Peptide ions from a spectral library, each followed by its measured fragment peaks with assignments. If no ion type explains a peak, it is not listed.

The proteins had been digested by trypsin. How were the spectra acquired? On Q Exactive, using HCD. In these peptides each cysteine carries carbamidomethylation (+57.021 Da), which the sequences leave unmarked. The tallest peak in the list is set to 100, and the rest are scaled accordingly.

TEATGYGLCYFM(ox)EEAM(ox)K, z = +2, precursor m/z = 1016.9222
147.1127	10	y1
159.0764	8	internal TG
173.0920	14	internal AT
193.0971	8	internal GY-CO
203.1026	51	a2
212.1029	16	internal ATG-H2O
213.0871	8	b2-H2O
221.0921	8	internal GY
230.1135	8	internal ATG
231.0975	100	b2
278.1131	13	internal GYG
284.1241	18	b3-H2O
294.1478	23	y2
301.1869	11	y3-CH4SO
302.1346	47	b3
304.1289	8	internal TGY-H2O
322.1394	11	internal TGY
331.1441	8	internal GLC
365.1845	29	y3
379.1612	7	internal TGYG
385.1710	8	b4-H2O
403.1797	7	b4
430.2298	11	y4-CH4SO
442.1935	18	b5-H2O
460.2052	8	b5
476.2152	10	y4-H2O
494.2295	18	y4
559.2751	7	y5-CH4SO
605.2569	15	b6-H2O
623.2693	19	b6
662.2783	11	b7-H2O
706.3073	18	y6-CH4SO
770.3055	16	y6
775.3618	7	b8-H2O
853.3755	24	y7-CH4SO
917.3741	21	y7
1080.4365	18	y8
1176.4705	42	y9-CH4SO
1240.4690	27	y9
1289.5551	11	y10-CH4SO
1346.5758	47	y11-CH4SO
1353.5533	7	y10
1410.5732	27	b12
1509.6361	15	y12-CH4SO
1566.6591	20	y13-CH4SO
1630.6615	11	y13
ID confidence: almost certain, 99%

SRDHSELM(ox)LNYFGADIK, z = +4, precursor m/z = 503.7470
147.1128	31	y1
242.1864	16	y2-H2O
244.0930	20	internal GAD
260.1969	43	y2
356.6540	20	b6++
391.1616	14	internal FGAD
413.1963	70	b7++
477.7096	11	b8-H2O++
486.7144	100	b8++
496.2267	10	b4
543.2571	12	b9++
600.2779	21	b10++
650.3522	23	y6
712.3008	15	b6
825.3846	11	b7
ID confidence: almost certain, 99%

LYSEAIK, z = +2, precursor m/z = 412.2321
84.0813	3	immonium K-NH3
86.0969	100	immonium L/I
129.1023	6	y1-H2O
130.0863	4	y1-NH3
136.0756	58	immonium Y
147.1127	11	y1
201.0868	1	internal EA
217.0817	8	internal SE
249.1594	29	a2
251.1021	2	internal YS
260.1965	7	y2
277.1542	3	b2
288.1186	22	internal SEA
331.2337	7	y3
362.1344	2	internal YSE-H2O
380.1447	2	internal YSE
401.2032	2	internal SEAI
451.1820	6	internal YSEA
460.2757	2	y4
546.2552	1	b5-H2O
547.3082	24	y5
692.3618	1	y6-H2O
710.3711	11	y6
ID confidence: almost certain, 99%

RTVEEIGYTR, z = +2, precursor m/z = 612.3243
86.0970	40	immonium L/I
112.0873	23	immonium R-NH3
136.0756	49	immonium Y
157.1086	24	y1-H2O
158.0924	18	y1-NH3
175.1190	84	y1
259.1402	31	y2-NH3
276.1668	4	y2
486.2659	5	b4
496.2513	5	y4
603.3159	36	parent-H2O++
603.8109	100	parent-NH3++
609.3373	20	y5
615.3105	24	b5
728.3934	5	b6
738.3784	10	y6
785.4144	21	b7
867.4185	11	y7
920.4822	11	a8
948.4776	16	b8
966.4880	17	y8
1021.5273	5	a9
1022.5302	5	a9 13C
1049.5226	10	b9
1067.5369	29	y9
ID confidence: almost certain, 99%

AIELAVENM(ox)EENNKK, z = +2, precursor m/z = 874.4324
129.1024	7	y1-H2O
130.0865	4	y1-NH3
147.1129	8	y1
157.1336	63	a2
171.1129	3	internal AV
185.1286	82	b2
215.1391	11	internal IE-CO
225.1234	3	internal IE-H2O
243.1341	19	internal IE
275.2074	6	y2
296.1607	8	b3-H2O
314.1711	100	b3
356.2179	4	internal IEL
389.2509	7	y3
399.2608	6	a4
413.2395	4	internal ELAV
427.2555	29	b4
470.2978	9	a5
498.2929	25	b5
503.2946	12	y4
576.2547	3	y9++
597.3615	7	b6
625.7896	8	y10++
632.3369	10	y5
661.3063	8	y11++
685.8494	5	y12-CH4SO++
717.8483	10	y12++
750.3700	5	y13-CH4SO++
761.3786	8	y6
773.3638	4	y13-H2O++
782.3704	7	y13++
842.4321	10	parent-CH4SO++
844.4177	5	y7-CH4SO
908.4131	8	y7
958.4578	10	y8-CH4SO
1022.4575	23	y8
1087.5038	21	y9-CH4SO
1133.4883	6	y9-H2O
1134.4833	8	y9-NH3
1151.5007	41	y9
1186.5715	26	y10-CH4SO
1232.5601	3	y10-H2O
1233.5449	6	y10-NH3
1250.5697	35	y10
1257.6100	19	y11-CH4SO
1304.5811	7	y11-NH3
1321.6074	32	y11
1370.6913	7	y12-CH4SO
1434.6930	12	y12
1499.7358	4	y13-CH4SO
1563.7329	6	y13
ID confidence: almost certain, 99%

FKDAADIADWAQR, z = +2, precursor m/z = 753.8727
120.0810	61	immonium F
159.0915	10	immonium W
175.1190	28	y1
187.0713	7	internal DA
244.1291	9	internal KD
258.1084	8	internal DAA
259.1433	7	b2-NH3
276.1705	34	b2
286.1514	6	y2-NH3
303.1776	7	y2
315.1662	9	internal KDA
373.1867	7	b3-H2O
374.2146	9	y3
386.2038	5	internal KDAA
391.1975	26	b3
430.2295	11	y7++
462.2347	10	b4
533.2736	8	b5
560.2941	65	y4
648.2972	10	b6
675.3196	16	y5
680.3359	18	y12++
746.3581	37	y6
761.3827	6	b7
859.4424	41	y7
974.4689	42	y8
1045.5061	40	y9
1116.5436	41	y10
1214.5448	5	y11-NH3
1231.5713	100	y11
ID confidence: almost certain, 99%